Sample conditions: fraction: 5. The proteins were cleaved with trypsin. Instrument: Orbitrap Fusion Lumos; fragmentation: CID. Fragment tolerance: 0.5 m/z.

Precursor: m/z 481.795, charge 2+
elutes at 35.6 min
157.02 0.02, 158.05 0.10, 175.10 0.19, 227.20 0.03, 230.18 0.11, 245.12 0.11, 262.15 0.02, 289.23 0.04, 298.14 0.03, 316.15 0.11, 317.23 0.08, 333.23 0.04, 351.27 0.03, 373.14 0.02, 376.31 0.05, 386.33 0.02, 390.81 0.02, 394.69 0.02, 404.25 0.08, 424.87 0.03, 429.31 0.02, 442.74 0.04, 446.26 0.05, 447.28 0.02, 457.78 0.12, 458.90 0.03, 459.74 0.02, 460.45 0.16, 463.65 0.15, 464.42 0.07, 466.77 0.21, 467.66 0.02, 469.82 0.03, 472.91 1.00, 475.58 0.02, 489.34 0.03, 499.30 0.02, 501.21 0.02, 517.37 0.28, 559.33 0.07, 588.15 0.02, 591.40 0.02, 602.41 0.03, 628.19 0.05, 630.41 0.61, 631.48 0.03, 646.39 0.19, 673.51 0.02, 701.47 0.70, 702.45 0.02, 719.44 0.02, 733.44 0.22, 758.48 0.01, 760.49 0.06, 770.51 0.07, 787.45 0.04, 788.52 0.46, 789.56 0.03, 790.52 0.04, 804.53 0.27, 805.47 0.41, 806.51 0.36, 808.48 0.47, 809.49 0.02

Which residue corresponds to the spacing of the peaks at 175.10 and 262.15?
The peaks are 87.05 apart, matching serine (S) with residue mass 87.03.

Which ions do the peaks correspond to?
y1 +R at 175.10 | y2 +S at 262.15 | y3 +A at 333.23 | y4 +L at 446.26 | y5 +L at 559.33 | y6 +S at 646.39 | b1 +[TMT6plex]-S at 317.23 | b2 +S at 404.25 | b3 +L at 517.37 | b4 +L at 630.41 | b5 +A at 701.47 | b6 +S at 788.52 | y1-NH3 at 158.05 | y2-NH3 at 245.12 | y3-NH3 at 316.15 | y4-NH3 at 429.31 | b3-H2O at 499.30 | b6-H2O at 770.51 | a1 at 289.23 | a2 at 376.31 | a3 at 489.34 | a4 at 602.41 | a6 at 760.49 | precursor-H2O²⁺ at 472.91 | y4+i at 447.28 | b4+i at 631.48 | b5+i at 702.45 | b6+i at 789.56

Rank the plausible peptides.
[TMT6plex]-SSLLASR (0.99)

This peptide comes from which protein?
Actin-binding LIM protein 1 (ABLIM1, O14639), residues 631 to 637.